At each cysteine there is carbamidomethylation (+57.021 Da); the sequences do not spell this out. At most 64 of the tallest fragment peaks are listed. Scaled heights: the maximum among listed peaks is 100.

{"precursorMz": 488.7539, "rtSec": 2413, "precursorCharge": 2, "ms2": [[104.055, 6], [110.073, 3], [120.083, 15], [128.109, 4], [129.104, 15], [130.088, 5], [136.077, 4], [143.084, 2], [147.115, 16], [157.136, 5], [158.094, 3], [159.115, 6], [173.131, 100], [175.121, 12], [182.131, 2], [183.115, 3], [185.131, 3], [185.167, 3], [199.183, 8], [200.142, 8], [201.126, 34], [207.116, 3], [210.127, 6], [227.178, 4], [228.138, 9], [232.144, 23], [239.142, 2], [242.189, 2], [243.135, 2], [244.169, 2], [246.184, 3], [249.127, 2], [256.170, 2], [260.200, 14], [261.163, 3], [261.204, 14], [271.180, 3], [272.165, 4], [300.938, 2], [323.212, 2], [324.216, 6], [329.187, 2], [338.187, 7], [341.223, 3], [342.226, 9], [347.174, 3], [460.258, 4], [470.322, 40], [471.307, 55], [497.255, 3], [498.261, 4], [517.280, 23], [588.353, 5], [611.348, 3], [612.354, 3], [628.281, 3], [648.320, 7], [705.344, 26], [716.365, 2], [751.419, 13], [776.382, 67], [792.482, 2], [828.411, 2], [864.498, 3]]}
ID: SIAGMGLDGR - firm
Modifications: none
Molecular formula: C39H69N13O14S
Precursor error: +12.8 ppm
Bond coverage: 8 of 9
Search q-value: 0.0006
Residues the ladder does not order: S1-I2
Fragment matches: 175.121 = y1 +R; 232.144 = y2 +G; 347.174 = y3 +D; 460.258 = y4 +L; 517.280 = y5 +G; 648.320 = y6 +M; 705.344 = y7 +G; 776.382 = y8 +A; 201.126 = b2 +SI; 272.165 = b3 +A; 329.187 = b4 +G; 158.094 = y1-NH3; 183.115 = b2-H2O; 173.131 = a2; 244.169 = a3; 157.136 = int(IA-CO); 185.131 = int(IA); 104.055 = imm(M)

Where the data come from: The proteins were cleaved with trypsin. Fragmentation was carried out by HCD, with Q Exactive HF-X as the instrument.